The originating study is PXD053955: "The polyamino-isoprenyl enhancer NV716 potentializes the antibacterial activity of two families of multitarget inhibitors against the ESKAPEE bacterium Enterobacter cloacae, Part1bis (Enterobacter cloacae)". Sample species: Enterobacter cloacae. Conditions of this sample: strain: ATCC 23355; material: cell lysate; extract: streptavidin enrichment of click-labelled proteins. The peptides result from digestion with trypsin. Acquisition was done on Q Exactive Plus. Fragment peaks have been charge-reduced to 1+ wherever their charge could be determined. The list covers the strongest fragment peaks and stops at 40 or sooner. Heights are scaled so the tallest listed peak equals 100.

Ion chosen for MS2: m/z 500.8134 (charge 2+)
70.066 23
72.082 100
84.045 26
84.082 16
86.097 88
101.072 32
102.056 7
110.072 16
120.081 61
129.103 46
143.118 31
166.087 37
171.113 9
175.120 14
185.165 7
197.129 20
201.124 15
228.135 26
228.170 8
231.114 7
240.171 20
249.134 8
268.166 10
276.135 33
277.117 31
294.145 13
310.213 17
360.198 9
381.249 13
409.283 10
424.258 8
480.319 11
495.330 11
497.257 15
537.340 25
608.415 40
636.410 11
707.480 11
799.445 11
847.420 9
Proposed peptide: VKAPVIVQF - near certain, 99%
Modifications: none | Explained intensity: 72% | Bond coverage: 5 of 8 | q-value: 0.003 | Order not shown by the fragments: V1-K2, A3-V5
Labelled peaks:
72.082	immonium V
86.097	immonium L/I
120.081	immonium F
608.415	b6
166.087	y1
276.135	y2-H2O
101.072	immonium Q
277.117	y2-NH3
228.135	internal VQ
84.045	immonium Q-NH3
537.340	internal PVIVQ
70.066	immonium P
197.129	internal PV
310.213	internal PVI
84.082	immonium K-NH3
294.145	y2
381.249	internal APVI
495.330	b5
707.480	b7
268.166	internal APV
409.283	internal PVIV
228.170	b2